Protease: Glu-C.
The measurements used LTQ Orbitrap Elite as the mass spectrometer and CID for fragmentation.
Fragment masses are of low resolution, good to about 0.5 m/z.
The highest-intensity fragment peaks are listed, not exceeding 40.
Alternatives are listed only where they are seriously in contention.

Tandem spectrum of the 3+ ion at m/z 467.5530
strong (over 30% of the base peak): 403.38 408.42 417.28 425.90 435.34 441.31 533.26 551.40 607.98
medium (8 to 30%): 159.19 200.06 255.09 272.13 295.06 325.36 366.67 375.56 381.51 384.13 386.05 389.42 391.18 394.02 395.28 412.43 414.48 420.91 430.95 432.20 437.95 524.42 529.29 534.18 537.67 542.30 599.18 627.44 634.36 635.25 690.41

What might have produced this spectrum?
{"WLDHNTTAAKDE": "very high"}

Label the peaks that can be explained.
272.13 is a2, 384.13 is b6(2+), 391.18 is y3, 533.26 is y5, 534.18 is y5 isotope, 551.40 is y10(2+), 607.98 is y11(2+), 627.44 is b11(2+), 634.36 is y6, 635.25 is y6 isotope

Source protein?
Probable heat shock protein ssa1 (ssa1, Q10265), residues 578 to 589.

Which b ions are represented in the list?
b6 and b11.

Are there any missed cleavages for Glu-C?
Zero.